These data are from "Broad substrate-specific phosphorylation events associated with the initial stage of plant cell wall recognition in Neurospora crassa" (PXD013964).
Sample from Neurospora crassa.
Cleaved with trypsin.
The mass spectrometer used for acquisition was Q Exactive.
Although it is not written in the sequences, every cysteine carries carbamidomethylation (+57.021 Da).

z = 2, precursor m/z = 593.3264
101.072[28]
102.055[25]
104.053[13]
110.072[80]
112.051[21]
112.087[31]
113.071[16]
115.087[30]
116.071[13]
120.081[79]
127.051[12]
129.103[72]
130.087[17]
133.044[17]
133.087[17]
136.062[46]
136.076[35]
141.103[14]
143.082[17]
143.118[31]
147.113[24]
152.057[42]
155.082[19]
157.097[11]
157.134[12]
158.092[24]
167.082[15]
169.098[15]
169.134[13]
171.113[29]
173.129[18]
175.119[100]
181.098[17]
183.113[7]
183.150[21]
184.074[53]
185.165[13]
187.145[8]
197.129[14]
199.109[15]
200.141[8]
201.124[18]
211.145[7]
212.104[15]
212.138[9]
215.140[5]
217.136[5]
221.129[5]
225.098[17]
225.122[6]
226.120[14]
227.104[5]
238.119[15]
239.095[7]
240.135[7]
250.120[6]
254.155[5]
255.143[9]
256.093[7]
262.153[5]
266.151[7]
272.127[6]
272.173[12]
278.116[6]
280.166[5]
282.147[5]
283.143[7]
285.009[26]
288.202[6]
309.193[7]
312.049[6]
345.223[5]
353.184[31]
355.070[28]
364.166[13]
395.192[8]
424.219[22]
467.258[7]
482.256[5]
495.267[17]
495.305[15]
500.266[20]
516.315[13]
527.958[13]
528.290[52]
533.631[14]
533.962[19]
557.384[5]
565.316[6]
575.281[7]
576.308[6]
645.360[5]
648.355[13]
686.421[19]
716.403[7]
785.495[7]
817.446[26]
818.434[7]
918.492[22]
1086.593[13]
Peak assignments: 175.119: y(1) | 516.315: y(4) | 645.360: y(5) | 716.403: y(6) | 817.446: y(7) | 918.492: y(8) | 171.113: b(2) | 158.092: y(1)-NH3 | 143.118: a(2) | 102.055: E immonium | 112.087: R-NH3 immonium
Possible sequences:
#1 GIPTTAELIDR	highly likely, 90%
Modified residues: none | Molecular formula: C51H88N14O18 | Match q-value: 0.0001 | Protein: MICOS complex subunit mic60 (mic60, Q7SFD8) | Residues: 551-561 | Species: Neurospora crassa | Precursor neutral mass: 1184.638 Da